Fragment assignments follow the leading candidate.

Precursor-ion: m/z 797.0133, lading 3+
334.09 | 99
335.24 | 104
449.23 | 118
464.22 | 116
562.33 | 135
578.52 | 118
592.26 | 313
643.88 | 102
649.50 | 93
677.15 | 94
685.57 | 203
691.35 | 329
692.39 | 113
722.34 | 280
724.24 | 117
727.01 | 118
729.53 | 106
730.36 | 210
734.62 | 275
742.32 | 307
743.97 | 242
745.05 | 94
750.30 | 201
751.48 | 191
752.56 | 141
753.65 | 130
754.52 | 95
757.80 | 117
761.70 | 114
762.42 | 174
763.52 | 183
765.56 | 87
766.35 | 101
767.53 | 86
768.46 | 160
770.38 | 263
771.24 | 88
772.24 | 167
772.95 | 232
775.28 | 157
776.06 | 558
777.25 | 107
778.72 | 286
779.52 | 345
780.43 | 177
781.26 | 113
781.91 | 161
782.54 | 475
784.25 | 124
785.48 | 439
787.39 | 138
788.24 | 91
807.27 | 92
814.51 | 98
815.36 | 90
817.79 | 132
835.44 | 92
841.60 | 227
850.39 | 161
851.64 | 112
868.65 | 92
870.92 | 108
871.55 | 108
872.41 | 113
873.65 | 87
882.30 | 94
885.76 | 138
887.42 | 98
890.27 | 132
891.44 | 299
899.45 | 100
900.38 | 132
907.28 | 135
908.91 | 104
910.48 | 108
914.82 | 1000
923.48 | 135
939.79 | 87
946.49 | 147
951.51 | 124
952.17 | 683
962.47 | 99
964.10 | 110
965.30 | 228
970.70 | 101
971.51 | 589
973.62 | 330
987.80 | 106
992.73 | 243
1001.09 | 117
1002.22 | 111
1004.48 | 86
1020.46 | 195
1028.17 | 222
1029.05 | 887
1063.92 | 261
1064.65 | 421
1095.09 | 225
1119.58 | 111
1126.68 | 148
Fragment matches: 334.09 is b3, 335.24 is y2, 449.23 is b4, 464.22 is y3, 562.33 is b5, 592.26 is y4, 685.57 is b12^2+, 691.35 is y5, 692.39 is y5 M+1, 762.42 is y6, 814.51 is b14^2+, 870.92 is y14^2+, 891.44 is y7, 899.45 is b16^2+, 914.82 is y15^2+, 1020.46 is y8, 1028.17 is b18^2+, 1119.58 is y9 or b10
Best candidate: M[+15.9949]DADLSQLQTEVEEAVQEC[+57.0215]R, carrying a sodium ion in place of a proton (+21.982 Da) at an undetermined site
Certainty: fairly high

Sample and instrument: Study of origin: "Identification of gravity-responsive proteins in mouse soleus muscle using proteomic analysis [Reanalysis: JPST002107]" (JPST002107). The sample comes from Mus musculus. Experimental condition: strain: C57BL/6J; material: soleus muscle; treatment: hypergravity. Peptides were produced with trypsin as the protease. The mass spectrometer used for acquisition was LTQ Orbitrap Elite. Fragment m/z values are accurate only to about 0.5.